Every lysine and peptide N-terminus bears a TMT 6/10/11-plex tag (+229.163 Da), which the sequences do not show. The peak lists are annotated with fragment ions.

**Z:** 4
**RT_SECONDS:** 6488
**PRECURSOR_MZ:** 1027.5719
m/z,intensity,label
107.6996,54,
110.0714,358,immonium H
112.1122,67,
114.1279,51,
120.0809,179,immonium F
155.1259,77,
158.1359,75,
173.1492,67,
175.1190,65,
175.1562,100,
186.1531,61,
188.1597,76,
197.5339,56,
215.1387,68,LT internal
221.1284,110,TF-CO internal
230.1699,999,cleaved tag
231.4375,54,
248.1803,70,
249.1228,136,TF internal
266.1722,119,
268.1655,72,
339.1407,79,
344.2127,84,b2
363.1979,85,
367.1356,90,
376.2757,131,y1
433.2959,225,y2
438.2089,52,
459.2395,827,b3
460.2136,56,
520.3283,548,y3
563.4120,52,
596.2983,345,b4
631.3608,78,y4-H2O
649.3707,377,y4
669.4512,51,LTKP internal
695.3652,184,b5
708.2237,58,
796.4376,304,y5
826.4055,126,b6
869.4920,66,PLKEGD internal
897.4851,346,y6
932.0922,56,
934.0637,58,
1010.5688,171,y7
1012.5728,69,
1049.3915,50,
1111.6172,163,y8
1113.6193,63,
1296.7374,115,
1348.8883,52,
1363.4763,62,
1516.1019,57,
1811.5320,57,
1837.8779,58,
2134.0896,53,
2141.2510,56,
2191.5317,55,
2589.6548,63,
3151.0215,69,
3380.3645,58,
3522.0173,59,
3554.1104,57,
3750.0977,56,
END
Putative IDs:
1. GGDHVMLMGLTKPLKEGDEIALTLTFESGK at M+3 | fairly confident
Molecular formula: C172[13C]16H311N39[15N]4O53S2
Monoisotopic mass: 4103.2822 Da
Matched intensity: 68%
Bond coverage: 13 of 29
Source protein: Copper chaperone PCu(A)C (RSP_2017, Q3J4W6)
Protein's organism: Cereibacter sphaeroides
Order not fixed by the main ion series: G1-G2, L7-L22

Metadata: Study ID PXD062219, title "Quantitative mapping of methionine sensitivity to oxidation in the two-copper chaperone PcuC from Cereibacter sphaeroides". In terms of species, the sample is from Cereibacter sphaeroides. Recorded for this sample: material: purified recombinant protein (PcuC). Digested with trypsin. Instrument for these spectra: Q Exactive.